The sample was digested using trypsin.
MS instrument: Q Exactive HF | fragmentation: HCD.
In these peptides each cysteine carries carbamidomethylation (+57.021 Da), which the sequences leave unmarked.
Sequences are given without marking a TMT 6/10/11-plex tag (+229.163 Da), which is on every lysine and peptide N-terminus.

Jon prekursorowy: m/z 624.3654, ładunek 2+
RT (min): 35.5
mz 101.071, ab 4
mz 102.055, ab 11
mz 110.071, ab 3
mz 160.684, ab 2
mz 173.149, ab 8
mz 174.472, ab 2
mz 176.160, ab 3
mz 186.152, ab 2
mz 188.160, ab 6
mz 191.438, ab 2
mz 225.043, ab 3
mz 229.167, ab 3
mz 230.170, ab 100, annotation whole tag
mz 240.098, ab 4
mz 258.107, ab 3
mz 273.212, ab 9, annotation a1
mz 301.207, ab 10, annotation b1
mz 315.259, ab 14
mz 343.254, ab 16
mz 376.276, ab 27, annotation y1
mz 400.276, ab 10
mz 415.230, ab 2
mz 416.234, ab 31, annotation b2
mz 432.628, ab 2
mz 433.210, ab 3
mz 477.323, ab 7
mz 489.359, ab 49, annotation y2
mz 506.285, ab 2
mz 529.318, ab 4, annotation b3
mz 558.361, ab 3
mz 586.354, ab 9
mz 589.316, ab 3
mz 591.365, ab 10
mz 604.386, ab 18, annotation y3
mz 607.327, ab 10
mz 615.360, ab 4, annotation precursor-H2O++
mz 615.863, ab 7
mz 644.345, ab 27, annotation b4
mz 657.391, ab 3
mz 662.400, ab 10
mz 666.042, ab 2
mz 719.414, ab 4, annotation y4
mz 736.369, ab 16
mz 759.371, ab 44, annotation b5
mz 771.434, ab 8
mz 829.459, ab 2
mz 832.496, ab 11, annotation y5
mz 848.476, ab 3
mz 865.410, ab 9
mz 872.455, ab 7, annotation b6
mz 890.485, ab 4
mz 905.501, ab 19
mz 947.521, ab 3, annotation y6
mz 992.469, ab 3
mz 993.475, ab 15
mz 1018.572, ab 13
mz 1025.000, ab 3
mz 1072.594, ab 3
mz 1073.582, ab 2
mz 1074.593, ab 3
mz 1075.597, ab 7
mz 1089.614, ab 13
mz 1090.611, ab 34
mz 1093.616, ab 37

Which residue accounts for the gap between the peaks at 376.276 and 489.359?
The gap amounts to 113.083; the matching residue is leucine or isoleucine (L/I) at residue mass 113.084.

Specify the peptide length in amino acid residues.
7 residues.

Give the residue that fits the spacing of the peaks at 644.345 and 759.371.
A difference of 115.026 is observed; it matches aspartate (D), residue mass 115.027.

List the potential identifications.
ADLDDLK - 98%

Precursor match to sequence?
That is an error of -1.0 ppm, since the calculated m/z is 624.3660.

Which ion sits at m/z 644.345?
Assignment for m/z 644.345: b4, i.e. the first 4 residues (ADLD), charge 1+.

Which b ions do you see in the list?
b1, b2, b3, b4, b5 and b6.

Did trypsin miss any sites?
None present.